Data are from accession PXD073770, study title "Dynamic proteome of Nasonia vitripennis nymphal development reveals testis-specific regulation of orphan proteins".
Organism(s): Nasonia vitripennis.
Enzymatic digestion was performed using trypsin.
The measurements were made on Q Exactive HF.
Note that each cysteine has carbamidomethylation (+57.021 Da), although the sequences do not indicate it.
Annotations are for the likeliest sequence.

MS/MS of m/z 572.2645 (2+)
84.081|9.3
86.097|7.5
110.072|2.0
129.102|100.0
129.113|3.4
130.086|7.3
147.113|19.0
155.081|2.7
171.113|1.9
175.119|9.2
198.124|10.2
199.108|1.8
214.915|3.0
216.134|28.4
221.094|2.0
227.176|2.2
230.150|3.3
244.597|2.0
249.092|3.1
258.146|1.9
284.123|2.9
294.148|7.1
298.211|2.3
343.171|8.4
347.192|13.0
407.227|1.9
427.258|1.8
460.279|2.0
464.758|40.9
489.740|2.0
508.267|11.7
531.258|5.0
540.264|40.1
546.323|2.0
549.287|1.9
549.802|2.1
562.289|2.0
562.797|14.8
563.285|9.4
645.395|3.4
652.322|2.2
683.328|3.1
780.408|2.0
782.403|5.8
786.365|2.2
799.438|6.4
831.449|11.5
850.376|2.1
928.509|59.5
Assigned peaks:
- K-NH3 immonium, 84.081
- L/I immonium, 86.097
- y1-H2O, 129.102
- y1-NH3, 130.086
- y1, 147.113
- a2, 221.094
- y2-CH4SO, 230.150
- b2, 249.092
- y2, 294.148
- y3, 407.227
- y8-H2O^2, 489.740
- precursor-CH4SO^2, 540.264
- y5, 652.322
- y6, 780.408
- b7, 850.376
Suggested sequence: M(ox)TDKNMLM(ox)K
Confidence: fairly confident, 90%
Modified residues: oxidation on M1 and oxidation on M8; Monoisotopic mass: 1142.5134 Da; Mass error: +0.9 ppm; Cleavages seen: 6 of 8; Species: Nasonia vitripennis; Order not fixed by the main ion series: M1-T2, N5-M6
Probable second peptide in the scan: SKPGEVTQAVK [z=2] - b2 216.134, y5 546.323, y6 645.395, y8 831.449, y9 928.509